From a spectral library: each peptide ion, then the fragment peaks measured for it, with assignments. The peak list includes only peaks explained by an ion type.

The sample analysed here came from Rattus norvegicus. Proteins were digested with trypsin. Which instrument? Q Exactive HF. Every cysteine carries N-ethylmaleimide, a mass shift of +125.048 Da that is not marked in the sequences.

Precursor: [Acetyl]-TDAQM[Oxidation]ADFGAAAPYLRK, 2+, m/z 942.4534
130.0860 3 y1-NH3
147.1122 4 y1
159.0762 3 int. DA-CO
187.0708 7 int. DA
200.1030 12 int. AQ
219.0790 5 int. M[Oxidation]A
241.0815 40 b2-H2O
259.0957 12 b2
276.1014 8 int. QM[Oxidation]
302.1347 24 a3
303.2134 11 y2
312.1187 4 b3-H2O
315.1288 15 int. DAQ
330.1292 79 b3
334.1063 9 int. M[Oxidation]AD
416.3009 7 y3
440.1765 13 b4-H2O
458.1867 36 b4
462.1629 15 int. DAQM[Oxidation]
530.3085 5 int. PYLR
541.2236 15 b5-CH4SO
579.3595 6 y4
587.2142 16 b5-H2O
605.2231 65 b5
612.2596 5 b6-CH4SO
658.2496 3 b6-H2O
659.3869 9 y5-NH3
676.2635 11 b6
676.4117 100 y5
713.8624 8 y13(2+)
727.2841 8 b7-CH4SO
747.4501 43 y6
768.8839 8 y14-H2O(2+)
769.3807 9 y14-NH3(2+)
773.2723 7 b7-H2O
781.4085 7 y15-CH4SO(2+)
791.2843 12 b7
801.4568 3 y7-NH3
813.4113 6 y15(2+)
818.4843 44 y7
838.9216 3 y16-CH4SO(2+)
839.4242 4 y16-CH4SO(2+) 13C
870.9210 5 y16(2+)
889.5250 21 y8
910.4506 32 prec-CH4SO(2+)
931.3813 4 b9-CH4SO
933.4404 4 prec-H2O(2+)
938.3548 7 b8
946.5460 78 y9
995.3782 6 b9
1076.5828 3 y10-NH3
1093.6143 78 y10
1190.6289 3 y11-H2O
1191.6208 6 y11-NH3
1208.6416 59 y11
1262.6498 3 y12-NH3
1279.6780 63 y12
1362.7128 31 y13-CH4SO
1426.7090 19 y13
1554.7600 4 y14
Match probability: 0.99

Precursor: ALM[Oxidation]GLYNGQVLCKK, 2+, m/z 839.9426
129.1018 100 y1-H2O
130.0859 17 y1-NH3
136.0750 16 immonium Y
147.1121 29 y1
157.1327 22 a2
185.1283 27 b2
275.2052 8 y2
318.1460 16 int. LM[Oxidation]G
325.1858 10 b4-CH4SO
332.1598 7 b3
389.1829 18 b4
474.2718 14 a5
502.2697 7 b5
503.2611 20 y3
616.3439 13 y4
715.8750 8 y12-CH4SO(2+)
747.8688 11 y12(2+)
900.4797 12 y7
1014.5475 27 y8
1046.5046 9 b10-NH3
1177.5919 40 y9
1290.6754 8 y10
1347.6935 26 y11
Match probability: 0.90

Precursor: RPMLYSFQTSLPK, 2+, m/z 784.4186
120.0807 9 immonium F
129.1021 22 y1-H2O
130.0862 5 y1-NH3
136.0754 15 immonium Y
147.1125 19 y1
173.1275 2 int. SL-CO
201.1217 1 int. SL
226.1544 19 y2-H2O
227.1368 2 y2-NH3
229.0995 2 int. PM
244.1649 100 y2
276.1330 3 int. FQ
357.2507 5 y3
439.2204 3 b7-H2O(2+)
444.2805 2 y4
498.2798 3 b4
512.2637 7 b8(2+)
553.7729 7 b9-H2O(2+)
554.2767 7 b9-NH3(2+)
562.7778 4 b9(2+)
597.2917 8 b10-H2O(2+)
661.3517 5 b5
730.3653 2 b6-H2O
731.3551 1 b6-NH3
748.3801 8 b6
775.4221 5 prec-H2O(2+)
775.9098 8 prec-NH3(2+)
895.4510 11 b7
1023.5045 6 b8
1106.5347 3 b9-H2O
1107.5372 6 b9-NH3
1124.5570 3 b9
1183.5847 6 a10
1193.5740 9 b10-H2O
1211.5900 18 b10
1296.6748 44 y11-H2O
1306.6661 2 b11-H2O
1307.6566 3 b11-NH3
1324.6693 34 b11
Match probability: 0.99

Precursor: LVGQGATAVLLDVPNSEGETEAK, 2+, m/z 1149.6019
185.1647 8 a2
186.0869 2 int. GQ
212.1016 3 int. PN
213.1596 8 b2
218.1488 5 y2
243.1078 4 int. GQG
285.1551 5 int. VGQ
301.1489 4 int. GATA
314.1458 3 int. GQGA
347.1885 3 y3
398.2386 4 b4
428.1768 3 int. PNSE
448.2384 8 y4
498.3029 2 a6
509.2737 2 b6-NH3
526.2963 4 b6
577.2764 3 y5
609.3314 6 b7-H2O
614.2371 4 int. PNSEGE
627.3477 3 b7
634.3043 14 y6
680.3704 11 b8-H2O
681.3635 7 b8-NH3
698.3812 13 b8
763.3466 5 y7
779.4395 10 b9-H2O
797.4534 11 b9
850.3676 8 y8
892.5197 4 b10-H2O
910.5295 6 b10
964.4183 3 y9
1043.4700 7 y10-H2O
1061.4718 100 y10
1120.6166 2 b12-H2O
1138.6335 3 b12
1143.5085 2 y11-NH3
1160.5388 32 y11
1257.5421 2 y12-H2O
1258.5503 3 y12-NH3
1275.5699 36 y12
1370.6238 2 y13-H2O
1371.6184 2 y13-NH3
1388.6533 36 y13
1483.7069 3 y14-H2O
1501.7369 43 y14
1600.8104 18 y15
1671.8394 11 y16
1772.9098 9 y17
1843.9296 2 y18
1900.9423 5 y19
Match probability: 0.90